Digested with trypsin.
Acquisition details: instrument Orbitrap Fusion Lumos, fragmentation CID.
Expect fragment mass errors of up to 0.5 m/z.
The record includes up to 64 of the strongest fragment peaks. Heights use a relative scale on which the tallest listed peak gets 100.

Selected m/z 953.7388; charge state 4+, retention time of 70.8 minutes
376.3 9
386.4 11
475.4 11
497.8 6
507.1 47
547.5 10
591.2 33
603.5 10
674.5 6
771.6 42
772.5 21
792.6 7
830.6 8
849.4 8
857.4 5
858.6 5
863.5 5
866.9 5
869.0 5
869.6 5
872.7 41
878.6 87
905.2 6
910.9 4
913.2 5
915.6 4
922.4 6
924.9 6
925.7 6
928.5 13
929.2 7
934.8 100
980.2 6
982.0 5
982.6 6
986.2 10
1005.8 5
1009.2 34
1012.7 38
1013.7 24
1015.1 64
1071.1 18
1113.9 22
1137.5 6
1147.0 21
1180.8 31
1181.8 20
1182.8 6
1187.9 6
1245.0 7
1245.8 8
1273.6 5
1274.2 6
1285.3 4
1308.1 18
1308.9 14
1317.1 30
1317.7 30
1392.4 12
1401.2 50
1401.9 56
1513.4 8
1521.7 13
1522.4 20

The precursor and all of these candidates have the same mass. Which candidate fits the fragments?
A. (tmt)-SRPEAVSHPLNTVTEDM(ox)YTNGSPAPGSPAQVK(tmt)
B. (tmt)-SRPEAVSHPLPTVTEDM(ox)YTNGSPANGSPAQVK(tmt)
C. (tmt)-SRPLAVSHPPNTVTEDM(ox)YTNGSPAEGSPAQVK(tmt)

(tmt)-SRPEAVSHPLNTVTEDM(ox)YTNGSPAPGSPAQVK(tmt), labeled A.

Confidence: confident
Peak labels: 376.3 is y1, 475.4 is y2, 603.5 is y3, 674.5 is y4, 771.6 is y5, 915.6 is y7, 1012.7 is y8, 507.1 is y8++, 1180.8 is y10, 591.2 is y10++, 1015.1 is y27+++, 869.6 is b6, 547.5 is b8++, 1187.9 is b19++, 1317.1 is b22++, 1401.2 is b24++, 1521.7 is y27++ or b27++, 772.5 is y5 isotope, 1013.7 is y8 isotope, 1181.8 is y10 isotope